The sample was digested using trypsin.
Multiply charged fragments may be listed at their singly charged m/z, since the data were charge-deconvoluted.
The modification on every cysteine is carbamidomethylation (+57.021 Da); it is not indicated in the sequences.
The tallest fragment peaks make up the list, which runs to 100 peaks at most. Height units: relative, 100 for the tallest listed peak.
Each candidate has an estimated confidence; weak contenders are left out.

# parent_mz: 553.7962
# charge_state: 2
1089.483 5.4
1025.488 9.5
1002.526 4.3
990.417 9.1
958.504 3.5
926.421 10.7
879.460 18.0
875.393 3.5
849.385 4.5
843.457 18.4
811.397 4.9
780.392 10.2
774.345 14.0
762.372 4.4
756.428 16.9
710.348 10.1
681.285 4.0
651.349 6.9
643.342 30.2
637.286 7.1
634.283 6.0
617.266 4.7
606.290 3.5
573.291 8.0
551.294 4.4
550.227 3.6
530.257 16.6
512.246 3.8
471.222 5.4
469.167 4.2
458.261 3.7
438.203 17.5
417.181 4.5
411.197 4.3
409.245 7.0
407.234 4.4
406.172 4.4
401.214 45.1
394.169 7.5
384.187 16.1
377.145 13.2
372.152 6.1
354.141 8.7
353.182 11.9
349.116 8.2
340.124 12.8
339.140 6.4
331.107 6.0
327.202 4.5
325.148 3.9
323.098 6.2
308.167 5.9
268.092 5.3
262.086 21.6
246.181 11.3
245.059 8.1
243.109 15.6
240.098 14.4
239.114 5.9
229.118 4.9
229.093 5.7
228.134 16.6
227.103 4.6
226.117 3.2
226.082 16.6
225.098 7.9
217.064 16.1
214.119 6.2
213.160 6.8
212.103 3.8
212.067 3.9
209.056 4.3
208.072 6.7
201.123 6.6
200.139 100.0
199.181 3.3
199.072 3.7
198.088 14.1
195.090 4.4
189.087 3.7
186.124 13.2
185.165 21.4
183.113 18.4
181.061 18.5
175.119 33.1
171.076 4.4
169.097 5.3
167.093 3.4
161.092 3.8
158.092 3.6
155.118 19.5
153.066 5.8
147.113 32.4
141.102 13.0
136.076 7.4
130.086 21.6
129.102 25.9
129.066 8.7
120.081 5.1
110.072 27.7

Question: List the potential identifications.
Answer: {"NIVENQYVK": 0.99}

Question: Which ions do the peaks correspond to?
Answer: 200.139 -> a2, 147.113 -> y1, 129.102 -> y1-18, 130.086 -> y1-17, 879.460 -> y7, 228.134 -> b2, 246.181 -> y2, 780.392 -> y6, 354.141 -> internal-ENQ-18, 136.076 -> immonium Y, 409.245 -> y3, 651.349 -> y5, 372.152 -> internal-ENQ, 471.222 -> internal-VENQ, 327.202 -> b3, 762.372 -> y6-18, 406.172 -> internal-NQY

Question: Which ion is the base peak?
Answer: The ion a2 gives the peak at m/z 200.139; it corresponds to the first 2 residues (NI), charge 1+, minus CO.

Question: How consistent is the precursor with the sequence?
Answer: Error +1.0 ppm vs. calculated m/z 553.7957.